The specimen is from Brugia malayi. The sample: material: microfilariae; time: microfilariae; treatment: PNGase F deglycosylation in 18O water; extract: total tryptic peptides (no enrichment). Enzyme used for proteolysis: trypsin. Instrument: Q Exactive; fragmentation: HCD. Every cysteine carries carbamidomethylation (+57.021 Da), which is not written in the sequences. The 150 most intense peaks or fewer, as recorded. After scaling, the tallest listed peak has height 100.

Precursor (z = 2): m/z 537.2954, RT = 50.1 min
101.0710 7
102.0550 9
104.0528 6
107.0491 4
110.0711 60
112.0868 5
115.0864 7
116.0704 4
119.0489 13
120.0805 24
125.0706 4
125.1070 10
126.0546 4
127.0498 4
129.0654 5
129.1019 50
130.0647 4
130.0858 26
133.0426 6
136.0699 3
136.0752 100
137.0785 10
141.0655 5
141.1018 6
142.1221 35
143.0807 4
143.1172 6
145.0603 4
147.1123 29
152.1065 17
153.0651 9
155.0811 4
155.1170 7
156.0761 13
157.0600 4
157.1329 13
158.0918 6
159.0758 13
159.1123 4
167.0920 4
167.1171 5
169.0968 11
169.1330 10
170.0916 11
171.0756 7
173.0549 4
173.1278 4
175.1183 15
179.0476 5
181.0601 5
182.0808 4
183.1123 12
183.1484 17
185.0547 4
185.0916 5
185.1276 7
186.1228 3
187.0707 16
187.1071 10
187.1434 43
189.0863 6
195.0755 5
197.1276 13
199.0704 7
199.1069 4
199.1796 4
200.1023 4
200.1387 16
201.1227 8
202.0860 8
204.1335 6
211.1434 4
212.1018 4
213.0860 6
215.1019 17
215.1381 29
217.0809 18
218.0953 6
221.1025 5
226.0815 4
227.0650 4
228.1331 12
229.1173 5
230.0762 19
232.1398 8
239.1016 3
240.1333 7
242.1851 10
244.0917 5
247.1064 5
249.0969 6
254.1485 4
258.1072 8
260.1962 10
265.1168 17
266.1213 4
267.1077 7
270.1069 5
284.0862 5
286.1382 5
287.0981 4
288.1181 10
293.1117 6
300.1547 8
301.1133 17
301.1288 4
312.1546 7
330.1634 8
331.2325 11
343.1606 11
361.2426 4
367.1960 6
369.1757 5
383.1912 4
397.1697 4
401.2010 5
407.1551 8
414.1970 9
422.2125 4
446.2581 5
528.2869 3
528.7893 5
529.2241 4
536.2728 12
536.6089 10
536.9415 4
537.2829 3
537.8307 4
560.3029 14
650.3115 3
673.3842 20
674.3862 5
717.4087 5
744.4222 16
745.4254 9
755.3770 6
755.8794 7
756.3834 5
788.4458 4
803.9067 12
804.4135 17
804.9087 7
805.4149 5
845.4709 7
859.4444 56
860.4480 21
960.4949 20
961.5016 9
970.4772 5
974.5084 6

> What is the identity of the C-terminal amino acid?
Lysine [K].

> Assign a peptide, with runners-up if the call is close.
LTDALNDAIK, 99%

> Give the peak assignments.
y8+ 859.44
y1-H2O+ 129.10
a2+ 187.14
y1+ 147.11
b2+ 215.14
y1-NH3+ 130.09
y8+ M+1 860.45
y9+ 960.49
y6+ 673.38
NDA internal 301.11
y7+ 744.42
y5+ 560.30
b2-H2O+ 197.13
y3+ 331.23
LND internal 343.16
y2+ 260.20
TDA internal 288.12
y2-H2O+ 242.19
y7+ M+1 745.43
DALN internal 414.20
y9+ M+1 961.50
b3+ 330.16
DAL internal 300.15
b3-H2O+ 312.15
y6+ M+1 674.39
y4+ 446.26
b4+ 401.20
TDA-H2O internal 270.11
b4-H2O+ 383.19
prec-H2O++ 528.29

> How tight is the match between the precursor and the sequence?
The calculated m/z equals 537.2955; accordingly, the error equals -0.2 ppm.

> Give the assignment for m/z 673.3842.
m/z 673.3842 = y6+; the last 6 residues (LNDAIK), charge 1+.